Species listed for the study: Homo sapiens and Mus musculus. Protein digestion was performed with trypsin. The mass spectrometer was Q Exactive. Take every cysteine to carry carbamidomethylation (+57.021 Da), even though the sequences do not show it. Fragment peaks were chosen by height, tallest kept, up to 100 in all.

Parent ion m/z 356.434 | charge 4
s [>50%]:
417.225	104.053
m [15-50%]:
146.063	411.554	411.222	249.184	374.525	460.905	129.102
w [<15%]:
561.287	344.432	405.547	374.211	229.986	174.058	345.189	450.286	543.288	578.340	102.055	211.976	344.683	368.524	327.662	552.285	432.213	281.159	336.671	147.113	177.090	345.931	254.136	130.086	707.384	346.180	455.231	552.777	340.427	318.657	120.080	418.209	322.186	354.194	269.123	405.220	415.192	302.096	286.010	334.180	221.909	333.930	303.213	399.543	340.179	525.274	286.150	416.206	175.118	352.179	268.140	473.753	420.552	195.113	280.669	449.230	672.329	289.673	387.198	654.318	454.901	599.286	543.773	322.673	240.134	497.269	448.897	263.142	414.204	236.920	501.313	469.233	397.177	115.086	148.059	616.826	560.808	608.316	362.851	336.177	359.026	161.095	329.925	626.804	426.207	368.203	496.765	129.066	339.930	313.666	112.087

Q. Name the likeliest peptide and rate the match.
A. (ac)-MEREKEQFRK
Confidence: high, 90%
Lower-ranked matches: MEREK(ac)EQFRK, very low, 5%

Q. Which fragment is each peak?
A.
m/z 102.055: imm. E
m/z 104.053: imm. M
m/z 112.087: imm. R-NH3
m/z 120.080: imm. F
m/z 129.102: y_1-H2O+
m/z 130.086: y_1-NH3+
m/z 146.063: a_1+
m/z 147.113: y_1+
m/z 174.058: b_1+
m/z 268.140: int(ER-H2O)
m/z 281.159: y_4-NH3++
m/z 286.150: int(ER)
m/z 289.673: y_4++
m/z 303.213: y_2+
m/z 345.189: y_5-H2O++
m/z 352.179: prec-NH3++++
m/z 354.194: y_5++
m/z 374.211: y_8+++
m/z 415.192: int(ERE)
m/z 417.225: y_9+++
m/z 426.207: b_9+++
m/z 473.753: y_7-H2O++
m/z 543.288: int(EREK)
m/z 560.808: y_8++
m/z 578.340: y_4+
m/z 616.826: y_9-NH3++
m/z 707.384: y_5+

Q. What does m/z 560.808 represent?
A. That's y_8++ at m/z 560.808, in other words the last 8 residues (REKEQFRK), charge 2+.

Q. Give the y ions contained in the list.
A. y1, y2, y4, y5, y8 and y9.

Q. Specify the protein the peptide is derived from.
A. Isoform 3 of Heterogeneous nuclear ribonucleoproteins A2/B1 (Hnrnpa2b1, O88569-3, Mus musculus), residues 1 to 10; number of other genes with the same peptide: 1.